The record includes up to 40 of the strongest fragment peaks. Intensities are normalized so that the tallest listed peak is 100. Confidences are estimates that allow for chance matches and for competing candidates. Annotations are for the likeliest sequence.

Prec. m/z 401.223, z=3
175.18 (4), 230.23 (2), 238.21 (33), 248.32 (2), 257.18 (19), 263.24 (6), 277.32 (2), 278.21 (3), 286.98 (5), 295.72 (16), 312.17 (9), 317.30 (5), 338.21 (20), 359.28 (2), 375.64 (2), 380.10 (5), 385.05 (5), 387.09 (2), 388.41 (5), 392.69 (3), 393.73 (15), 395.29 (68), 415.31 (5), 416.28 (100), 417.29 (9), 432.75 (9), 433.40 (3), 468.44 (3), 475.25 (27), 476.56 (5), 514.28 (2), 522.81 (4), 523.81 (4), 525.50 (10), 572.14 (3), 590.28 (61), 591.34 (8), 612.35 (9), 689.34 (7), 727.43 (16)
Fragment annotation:
* 175.18 = y1
* 338.21 = y2
* 475.25 = y3
* 238.21 = y3²⁺
* 590.28 = y4
* 295.72 = y4²⁺
* 689.34 = y5
* 393.73 = y6²⁺
* 317.30 = b1
* 416.28 = b2
* 612.35 = b4
* 727.43 = b5
* 432.75 = b6²⁺
* 514.28 = b7²⁺
* 395.29 = parent-H2O³⁺
* 417.29 = b2 iso1
* 591.34 = y4 iso1
Sequences that fit:
  (+229.16)-SVPVDHYR: 0.99
PTMs: a TMT 6/10/11-plex tag on the N-terminus
Elemental formula: C51[13C]4H85N14[15N]O15
Backbone bonds with an ion: 7 of 7
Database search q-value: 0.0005
Taxon: Paratrimastix pyriformis
Measured neutral mass: 1200.647 Da
Order not shown by the fragments: none

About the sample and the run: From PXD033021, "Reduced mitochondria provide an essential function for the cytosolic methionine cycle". The sample originates from Paratrimastix pyriformis. Sample conditions: material: cells; tmt channels: differential centrifugation subcellular fractions (LOPIT). Digested with trypsin. The instrument in this experiment was Orbitrap Fusion; ions were fragmented by CID. Fragment m/z values are accurate only to about 0.5.